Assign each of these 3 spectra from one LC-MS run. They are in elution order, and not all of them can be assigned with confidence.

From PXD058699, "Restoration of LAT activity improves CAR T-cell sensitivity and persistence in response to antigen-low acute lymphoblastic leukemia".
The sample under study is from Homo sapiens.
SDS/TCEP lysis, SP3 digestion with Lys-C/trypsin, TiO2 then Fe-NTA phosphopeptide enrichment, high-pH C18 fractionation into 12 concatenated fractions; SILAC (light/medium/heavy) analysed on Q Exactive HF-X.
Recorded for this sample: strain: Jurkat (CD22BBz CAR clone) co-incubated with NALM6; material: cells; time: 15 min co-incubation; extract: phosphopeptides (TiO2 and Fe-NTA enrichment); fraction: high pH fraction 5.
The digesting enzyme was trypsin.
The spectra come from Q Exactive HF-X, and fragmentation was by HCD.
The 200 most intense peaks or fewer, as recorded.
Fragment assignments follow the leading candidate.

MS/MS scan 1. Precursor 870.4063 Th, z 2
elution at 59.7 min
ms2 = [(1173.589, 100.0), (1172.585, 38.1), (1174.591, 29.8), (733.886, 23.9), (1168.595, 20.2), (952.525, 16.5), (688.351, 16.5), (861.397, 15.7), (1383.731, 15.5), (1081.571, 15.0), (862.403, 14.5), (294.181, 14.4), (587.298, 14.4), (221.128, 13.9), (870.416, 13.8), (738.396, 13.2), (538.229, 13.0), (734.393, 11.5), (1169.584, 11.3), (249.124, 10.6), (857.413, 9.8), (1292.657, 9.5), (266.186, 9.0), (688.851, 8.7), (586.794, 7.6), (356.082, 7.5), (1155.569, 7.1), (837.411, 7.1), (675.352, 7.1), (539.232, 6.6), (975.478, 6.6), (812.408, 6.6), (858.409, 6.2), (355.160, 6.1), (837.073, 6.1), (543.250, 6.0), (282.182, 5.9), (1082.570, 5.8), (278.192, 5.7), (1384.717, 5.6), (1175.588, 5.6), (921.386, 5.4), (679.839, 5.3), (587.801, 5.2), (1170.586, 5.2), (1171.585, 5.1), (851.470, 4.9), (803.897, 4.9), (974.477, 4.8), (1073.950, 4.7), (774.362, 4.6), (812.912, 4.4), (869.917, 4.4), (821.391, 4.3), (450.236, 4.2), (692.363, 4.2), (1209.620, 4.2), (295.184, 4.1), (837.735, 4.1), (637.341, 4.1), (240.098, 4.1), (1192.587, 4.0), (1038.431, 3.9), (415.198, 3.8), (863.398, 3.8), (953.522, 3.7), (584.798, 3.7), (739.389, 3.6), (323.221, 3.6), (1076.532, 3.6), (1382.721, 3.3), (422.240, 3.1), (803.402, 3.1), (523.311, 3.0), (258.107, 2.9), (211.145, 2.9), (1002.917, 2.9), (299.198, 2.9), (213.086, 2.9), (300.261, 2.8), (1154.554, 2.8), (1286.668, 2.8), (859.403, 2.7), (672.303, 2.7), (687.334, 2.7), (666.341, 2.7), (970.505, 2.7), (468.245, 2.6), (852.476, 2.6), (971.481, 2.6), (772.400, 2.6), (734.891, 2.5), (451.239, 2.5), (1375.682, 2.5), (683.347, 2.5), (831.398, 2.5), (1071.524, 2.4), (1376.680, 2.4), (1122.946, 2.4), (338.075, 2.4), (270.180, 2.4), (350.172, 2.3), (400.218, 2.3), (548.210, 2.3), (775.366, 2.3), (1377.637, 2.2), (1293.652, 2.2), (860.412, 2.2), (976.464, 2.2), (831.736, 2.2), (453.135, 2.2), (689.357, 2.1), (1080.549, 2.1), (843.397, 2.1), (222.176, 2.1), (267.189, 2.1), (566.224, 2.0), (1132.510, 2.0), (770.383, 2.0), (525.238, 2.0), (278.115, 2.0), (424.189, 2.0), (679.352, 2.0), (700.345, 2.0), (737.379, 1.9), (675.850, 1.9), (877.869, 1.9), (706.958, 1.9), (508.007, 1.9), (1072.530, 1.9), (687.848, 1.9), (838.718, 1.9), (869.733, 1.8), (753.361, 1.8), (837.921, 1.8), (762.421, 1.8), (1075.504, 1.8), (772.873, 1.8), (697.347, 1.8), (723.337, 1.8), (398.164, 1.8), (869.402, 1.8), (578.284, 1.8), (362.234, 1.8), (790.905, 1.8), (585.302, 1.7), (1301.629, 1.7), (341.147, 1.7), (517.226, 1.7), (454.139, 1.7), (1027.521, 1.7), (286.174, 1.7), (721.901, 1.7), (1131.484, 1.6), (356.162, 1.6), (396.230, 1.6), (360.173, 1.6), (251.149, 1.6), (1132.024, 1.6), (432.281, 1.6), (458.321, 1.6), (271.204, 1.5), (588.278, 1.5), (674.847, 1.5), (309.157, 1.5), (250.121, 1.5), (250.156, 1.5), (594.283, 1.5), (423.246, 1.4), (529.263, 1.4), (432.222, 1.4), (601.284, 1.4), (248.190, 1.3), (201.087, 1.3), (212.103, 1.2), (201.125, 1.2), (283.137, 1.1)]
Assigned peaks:
221.128 a2
222.176 y2
249.124 b2
323.221 y3
350.172 b3
468.245 y9-NH3^2
523.311 y5
637.341 y6
738.396 y7
851.470 y8
852.476 y8 13C
861.397 prec-H2O^2
952.525 y9
953.522 y9 13C
1081.571 y10
1082.570 y10 13C
1192.587 y11-NH3
1209.620 y11
1292.657 y12-H3PO4
1293.652 y12-H3PO4 13C
ID: TFTT[Phospho]QETITNAETAK[Label:2H(4)] 0.98
Mods: phosphorylation on T4 and a SILAC label on K15 | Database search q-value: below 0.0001

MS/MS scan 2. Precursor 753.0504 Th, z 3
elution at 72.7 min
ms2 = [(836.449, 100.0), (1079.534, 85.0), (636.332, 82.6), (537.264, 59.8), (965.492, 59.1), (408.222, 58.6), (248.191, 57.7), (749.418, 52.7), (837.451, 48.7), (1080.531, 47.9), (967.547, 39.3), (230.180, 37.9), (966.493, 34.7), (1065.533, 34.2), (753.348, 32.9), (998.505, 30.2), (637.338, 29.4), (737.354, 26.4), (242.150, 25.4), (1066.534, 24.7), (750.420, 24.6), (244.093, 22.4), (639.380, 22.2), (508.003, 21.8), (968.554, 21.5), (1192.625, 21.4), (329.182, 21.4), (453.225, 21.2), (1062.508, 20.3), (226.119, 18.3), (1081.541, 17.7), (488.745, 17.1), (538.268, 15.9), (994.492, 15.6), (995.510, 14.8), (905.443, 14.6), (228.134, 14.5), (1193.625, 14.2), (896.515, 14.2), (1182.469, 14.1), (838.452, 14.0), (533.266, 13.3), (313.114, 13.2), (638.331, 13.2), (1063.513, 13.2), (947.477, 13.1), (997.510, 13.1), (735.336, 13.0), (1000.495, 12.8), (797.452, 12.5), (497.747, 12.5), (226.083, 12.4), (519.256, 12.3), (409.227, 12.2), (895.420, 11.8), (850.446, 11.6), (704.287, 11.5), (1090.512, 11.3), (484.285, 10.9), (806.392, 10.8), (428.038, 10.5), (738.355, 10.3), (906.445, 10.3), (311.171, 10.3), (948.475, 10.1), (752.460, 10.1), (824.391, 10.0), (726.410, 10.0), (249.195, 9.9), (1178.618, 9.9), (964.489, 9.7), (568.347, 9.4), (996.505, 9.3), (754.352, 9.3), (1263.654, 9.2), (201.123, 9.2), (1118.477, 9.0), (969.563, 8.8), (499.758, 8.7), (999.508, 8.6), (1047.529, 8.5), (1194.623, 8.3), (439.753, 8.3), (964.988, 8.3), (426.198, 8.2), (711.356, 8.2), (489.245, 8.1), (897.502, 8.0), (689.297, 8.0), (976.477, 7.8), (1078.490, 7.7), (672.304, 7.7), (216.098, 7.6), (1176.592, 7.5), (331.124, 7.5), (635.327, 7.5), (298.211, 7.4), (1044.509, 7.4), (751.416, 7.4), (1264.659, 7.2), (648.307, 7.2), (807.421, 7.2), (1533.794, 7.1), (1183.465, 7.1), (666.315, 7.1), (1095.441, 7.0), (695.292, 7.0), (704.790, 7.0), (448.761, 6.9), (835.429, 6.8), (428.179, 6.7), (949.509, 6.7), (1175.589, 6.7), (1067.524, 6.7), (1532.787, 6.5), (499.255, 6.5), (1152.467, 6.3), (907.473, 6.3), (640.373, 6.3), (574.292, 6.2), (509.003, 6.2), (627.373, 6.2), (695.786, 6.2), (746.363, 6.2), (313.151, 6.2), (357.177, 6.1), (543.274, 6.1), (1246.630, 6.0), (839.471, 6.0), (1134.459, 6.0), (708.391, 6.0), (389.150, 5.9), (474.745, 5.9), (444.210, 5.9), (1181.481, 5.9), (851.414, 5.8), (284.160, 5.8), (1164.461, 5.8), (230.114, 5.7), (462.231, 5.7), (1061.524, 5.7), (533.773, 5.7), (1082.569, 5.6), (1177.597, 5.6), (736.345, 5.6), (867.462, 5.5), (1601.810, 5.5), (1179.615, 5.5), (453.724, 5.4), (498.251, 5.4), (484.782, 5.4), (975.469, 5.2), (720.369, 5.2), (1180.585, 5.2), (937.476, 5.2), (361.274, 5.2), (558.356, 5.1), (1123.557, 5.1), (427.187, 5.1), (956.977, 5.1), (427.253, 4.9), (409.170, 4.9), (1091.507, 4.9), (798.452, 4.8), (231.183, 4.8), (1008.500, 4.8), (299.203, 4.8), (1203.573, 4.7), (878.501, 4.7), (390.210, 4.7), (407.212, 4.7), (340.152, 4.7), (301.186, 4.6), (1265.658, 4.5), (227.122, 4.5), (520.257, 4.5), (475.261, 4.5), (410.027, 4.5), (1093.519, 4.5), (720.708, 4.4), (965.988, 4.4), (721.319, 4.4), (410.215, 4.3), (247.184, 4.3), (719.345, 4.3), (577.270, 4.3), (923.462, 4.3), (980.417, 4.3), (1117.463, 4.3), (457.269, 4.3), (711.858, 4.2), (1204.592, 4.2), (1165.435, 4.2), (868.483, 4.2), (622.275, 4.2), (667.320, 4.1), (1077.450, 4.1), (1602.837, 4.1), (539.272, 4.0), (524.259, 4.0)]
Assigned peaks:
201.123 internal-SL
216.098 internal-NE-CO
226.083 internal-NE-H2O
228.134 internal-LN
230.114 internal-AAS
230.180 y2-H2O
231.183 y2-H2O 13C
242.150 b3
244.093 internal-NE
248.191 y2
249.195 y2 13C
301.186 a4
311.171 b4-H2O
313.114 internal-NES-H2O
329.182 b4
331.124 internal-NES
357.177 internal-LNE
389.150 internal-VEC[Carbamidomethyl]
390.210 y3-H2O
408.222 y3
409.227 y3 13C
410.215 y7-NH3^2
444.210 internal-LNES
448.761 b10-H3PO4^2
453.225 b9-H2O^2
453.724 b9-H2O^2 13C
462.231 b9^2
484.285 b11-H3PO4^2
484.782 b11-H3PO4^2 13C
488.745 b10-H2O^2
489.245 b10-H2O^2 13C
497.747 b10^2
498.251 b10^2 13C
519.256 y4-H2O
520.257 y4-H2O 13C
524.259 b11-H2O^2
533.266 b11^2
533.773 b11^2 13C
537.264 y4
538.268 y4 13C
539.272 y4 13C2
558.356 b6
627.373 b7-H3PO4
636.332 y5
637.338 y5 13C
666.315 internal-PK[Label:2H(4)]S[Phospho]PTA
667.320 internal-PK[Label:2H(4)]S[Phospho]PTA 13C
711.356 b14^2
711.858 b14^2 13C
746.363 b15-NH3^2
749.418 y6
750.420 y6 13C
836.449 y7
837.451 y7 13C
838.452 y7 13C2
896.515 b10-H3PO4
905.443 b9-H2O
906.445 b9-H2O 13C
923.462 b9
947.477 y8-H2O
948.475 y8-H2O 13C
965.492 y8
966.493 a10
967.547 b11-H3PO4
968.554 b11-H3PO4 13C
969.563 b11-H3PO4 13C2
976.477 b10-H2O
994.492 b10
1008.500 y18^2
1061.524 y9-H2O
1062.508 y9-NH3
1063.513 y9-NH3 13C
1065.533 b11
1066.534 b11 13C
1079.534 y9
1080.531 y9 13C
1081.541 y9 13C2
1175.589 y10-NH3
1176.592 y10-NH3 13C
1177.597 y10-NH3 13C2
1178.618 b12
1179.615 b12 13C
1192.625 y10
1193.625 y10 13C
1194.623 y10 13C2
1246.630 y11-NH3
1263.654 y11
1264.659 y11 13C
1265.658 y11 13C2
1532.787 y14
1533.794 y14 13C
1601.810 y15-H3PO4
ID: VAASPK[Label:2H(4)]S[Phospho]PTAALNESLVEC[Carbamidomethyl]PK[Label:2H(4)] 0.80 / VAAS[Phospho]PK[Label:2H(4)]SPTAALNESLVEC[Carbamidomethyl]PK[Label:2H(4)] 0.20

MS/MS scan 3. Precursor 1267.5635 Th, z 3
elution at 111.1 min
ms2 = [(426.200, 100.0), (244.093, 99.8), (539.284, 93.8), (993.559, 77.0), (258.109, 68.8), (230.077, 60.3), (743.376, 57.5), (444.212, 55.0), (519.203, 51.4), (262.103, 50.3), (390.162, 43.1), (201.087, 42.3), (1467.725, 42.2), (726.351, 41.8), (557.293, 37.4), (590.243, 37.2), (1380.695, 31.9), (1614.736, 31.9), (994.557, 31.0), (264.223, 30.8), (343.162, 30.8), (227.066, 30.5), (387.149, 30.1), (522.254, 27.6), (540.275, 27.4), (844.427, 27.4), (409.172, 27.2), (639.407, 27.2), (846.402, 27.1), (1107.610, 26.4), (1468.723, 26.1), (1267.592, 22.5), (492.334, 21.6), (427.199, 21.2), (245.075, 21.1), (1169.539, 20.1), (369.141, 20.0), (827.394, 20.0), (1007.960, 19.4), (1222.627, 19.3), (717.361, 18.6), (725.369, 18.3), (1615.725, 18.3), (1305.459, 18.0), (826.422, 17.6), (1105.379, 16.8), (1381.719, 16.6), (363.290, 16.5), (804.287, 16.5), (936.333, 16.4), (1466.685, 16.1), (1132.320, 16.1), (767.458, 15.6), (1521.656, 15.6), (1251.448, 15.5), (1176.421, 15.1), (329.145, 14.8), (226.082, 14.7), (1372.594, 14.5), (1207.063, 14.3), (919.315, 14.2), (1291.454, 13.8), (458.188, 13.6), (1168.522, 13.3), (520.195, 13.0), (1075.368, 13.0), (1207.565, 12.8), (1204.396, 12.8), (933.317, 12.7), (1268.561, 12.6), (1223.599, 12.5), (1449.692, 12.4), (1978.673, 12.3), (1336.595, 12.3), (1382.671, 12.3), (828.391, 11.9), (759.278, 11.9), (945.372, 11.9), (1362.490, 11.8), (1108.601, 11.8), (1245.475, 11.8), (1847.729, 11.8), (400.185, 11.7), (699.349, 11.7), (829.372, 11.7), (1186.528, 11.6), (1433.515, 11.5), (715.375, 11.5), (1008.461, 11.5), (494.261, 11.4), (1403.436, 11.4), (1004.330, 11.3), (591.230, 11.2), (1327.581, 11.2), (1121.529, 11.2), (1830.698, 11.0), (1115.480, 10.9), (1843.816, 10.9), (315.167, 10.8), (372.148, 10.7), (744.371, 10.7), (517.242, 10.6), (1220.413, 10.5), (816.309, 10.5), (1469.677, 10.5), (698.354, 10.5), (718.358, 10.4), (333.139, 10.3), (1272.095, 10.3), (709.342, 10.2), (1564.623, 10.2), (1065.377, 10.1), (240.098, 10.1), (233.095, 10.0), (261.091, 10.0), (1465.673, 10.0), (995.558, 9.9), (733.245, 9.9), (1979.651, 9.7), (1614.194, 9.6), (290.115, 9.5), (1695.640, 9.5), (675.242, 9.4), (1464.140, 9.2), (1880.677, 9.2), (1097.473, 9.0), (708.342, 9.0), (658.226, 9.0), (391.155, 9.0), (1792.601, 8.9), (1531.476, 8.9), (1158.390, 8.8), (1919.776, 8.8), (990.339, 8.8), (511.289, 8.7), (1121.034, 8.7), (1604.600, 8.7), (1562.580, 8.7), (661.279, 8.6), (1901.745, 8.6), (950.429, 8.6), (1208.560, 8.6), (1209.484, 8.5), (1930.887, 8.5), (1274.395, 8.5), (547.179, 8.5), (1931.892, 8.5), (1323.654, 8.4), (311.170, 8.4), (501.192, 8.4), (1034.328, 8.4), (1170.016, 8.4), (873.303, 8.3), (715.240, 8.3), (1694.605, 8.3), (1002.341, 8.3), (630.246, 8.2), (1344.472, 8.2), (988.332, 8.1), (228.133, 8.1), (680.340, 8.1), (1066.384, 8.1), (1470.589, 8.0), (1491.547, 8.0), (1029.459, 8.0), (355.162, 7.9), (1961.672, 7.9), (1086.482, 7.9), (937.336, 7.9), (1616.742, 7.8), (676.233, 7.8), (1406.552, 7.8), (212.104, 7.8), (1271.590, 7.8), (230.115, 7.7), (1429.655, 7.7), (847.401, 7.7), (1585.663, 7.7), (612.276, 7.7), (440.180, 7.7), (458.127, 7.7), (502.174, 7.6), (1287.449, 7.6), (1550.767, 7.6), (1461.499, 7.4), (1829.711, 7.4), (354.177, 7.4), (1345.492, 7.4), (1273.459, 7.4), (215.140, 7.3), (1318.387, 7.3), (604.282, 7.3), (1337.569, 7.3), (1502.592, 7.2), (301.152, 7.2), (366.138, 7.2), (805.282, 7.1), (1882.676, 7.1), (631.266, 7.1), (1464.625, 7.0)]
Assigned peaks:
264.223 y2
290.115 b3-H2O
363.290 y3
492.334 y4
517.242 b5-H2O
639.407 y5
717.361 b7-H3PO4
725.369 y13-H2O^2
767.458 y6
846.402 b8-H3PO4
847.401 b8-H3PO4 13C
993.559 y8
994.557 y8 13C
995.558 y8 13C2
1107.610 y9
1222.627 y10
1380.695 y12
1465.673 b15-H3PO4
1466.685 b15-H3PO4 13C
1467.725 y13
1468.723 y13 13C
1550.767 y14-CH4SO
1930.887 y17
1931.892 y17 13C
ID: YGSLNS[Phospho]LESTSSSGIGSYSTQM[Oxidation]SGTDNPEQFEVLK[Label:2H(4)] 0.45 / YGS[Phospho]LNSLESTSSSGIGSYSTQM[Oxidation]SGTDNPEQFEVLK[Label:2H(4)] 0.25